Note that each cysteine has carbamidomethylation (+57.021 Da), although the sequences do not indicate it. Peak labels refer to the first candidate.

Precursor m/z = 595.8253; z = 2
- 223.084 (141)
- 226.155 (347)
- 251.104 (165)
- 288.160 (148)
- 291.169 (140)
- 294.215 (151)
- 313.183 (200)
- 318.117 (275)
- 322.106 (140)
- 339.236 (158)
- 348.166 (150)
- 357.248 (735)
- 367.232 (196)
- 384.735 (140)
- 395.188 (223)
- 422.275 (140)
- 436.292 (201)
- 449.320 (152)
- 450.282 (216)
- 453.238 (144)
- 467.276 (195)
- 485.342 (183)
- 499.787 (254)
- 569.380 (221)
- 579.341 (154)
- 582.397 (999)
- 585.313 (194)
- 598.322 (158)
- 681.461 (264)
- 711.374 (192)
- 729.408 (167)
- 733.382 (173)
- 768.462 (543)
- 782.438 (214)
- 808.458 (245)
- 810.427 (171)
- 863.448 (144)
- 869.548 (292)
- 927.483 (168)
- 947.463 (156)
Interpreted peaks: y3 (357.25), y4 (485.34), y5 (582.40), y6 (681.46), y8 (869.55), b3 (322.11), y3-H2O (339.24), y9-H2O++ (499.79), int(VPKP) (422.28), int(PKPL) (436.29)
First choice: SSM[Oxidation]TSVPKPLK, 0.99
Formula: C51H91N13O17S; Theoretical neutral mass: 1189.6377 Da; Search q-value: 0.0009; Termini: one end was not made by the enzyme; Residues whose order the peaks leave open: S1-M3, T4-S5, P9-K11

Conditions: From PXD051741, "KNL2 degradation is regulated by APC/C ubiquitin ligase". The analysed material came from Arabidopsis thaliana. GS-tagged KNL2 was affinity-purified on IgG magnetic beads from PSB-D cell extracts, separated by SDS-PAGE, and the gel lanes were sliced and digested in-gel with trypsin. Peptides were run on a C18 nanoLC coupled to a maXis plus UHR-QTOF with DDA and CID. Conditions of this sample: extract: IgG bead affinity purification, in-gel tryptic digest. The protease used was trypsin. Instrument | maXis.